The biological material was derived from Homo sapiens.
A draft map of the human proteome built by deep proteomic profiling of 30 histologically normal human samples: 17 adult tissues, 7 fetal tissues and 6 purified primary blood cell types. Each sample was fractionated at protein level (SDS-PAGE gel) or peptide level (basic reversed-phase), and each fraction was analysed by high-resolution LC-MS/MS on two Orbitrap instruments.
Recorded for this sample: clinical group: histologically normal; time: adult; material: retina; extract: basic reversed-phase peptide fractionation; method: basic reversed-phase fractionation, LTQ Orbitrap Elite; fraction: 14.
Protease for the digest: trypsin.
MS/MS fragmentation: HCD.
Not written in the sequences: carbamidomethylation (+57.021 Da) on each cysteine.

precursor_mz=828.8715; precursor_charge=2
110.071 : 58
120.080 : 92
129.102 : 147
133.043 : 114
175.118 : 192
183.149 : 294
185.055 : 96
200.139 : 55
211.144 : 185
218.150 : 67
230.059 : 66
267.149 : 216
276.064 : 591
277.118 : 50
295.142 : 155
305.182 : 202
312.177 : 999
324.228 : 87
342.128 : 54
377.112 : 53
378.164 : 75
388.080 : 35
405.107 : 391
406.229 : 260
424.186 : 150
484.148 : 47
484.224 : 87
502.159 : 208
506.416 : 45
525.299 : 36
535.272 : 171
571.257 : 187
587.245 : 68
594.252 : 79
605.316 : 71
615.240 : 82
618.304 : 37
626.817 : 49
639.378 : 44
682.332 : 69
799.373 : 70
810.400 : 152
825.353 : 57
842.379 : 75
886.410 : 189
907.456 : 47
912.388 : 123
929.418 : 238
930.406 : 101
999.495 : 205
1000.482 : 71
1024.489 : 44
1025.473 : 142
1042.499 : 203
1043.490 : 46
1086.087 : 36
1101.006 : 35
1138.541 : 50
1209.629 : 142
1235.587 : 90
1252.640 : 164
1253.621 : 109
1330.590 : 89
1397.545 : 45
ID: CDEPILSNR(cit)SGDHR (confidence 0.99)
Molecular formula: C65H105N23O26S; Mass error: -2.3 ppm; Share of listed intensity explained: 54%; Backbone bonds with an ion: 9 of 13; Source protein: Phosphatidylethanolamine-binding protein 1 (PEBP1, P30086); Location: 133-146; Observed mass: 1655.728 Da
What each peak is:
y2	312.177
b2	276.064
b3	405.107
internal PI-28	183.149
b4	502.159
y9	1042.499
y1	175.118
y5	571.257
internal PI	211.144
y11	1252.640
y9-17	1025.473
a1	133.043
internal PIL	324.228
y4	484.224
b5	615.240
y7	842.379
y12-18^2	682.332
a5	587.245
imm H	110.071
y7-17	825.353
internal DEP	342.128
a3	377.112
y11^2	626.817
b4-18	484.148
y9-18	1024.489
y11-17^2	618.304
internal PILSN	525.299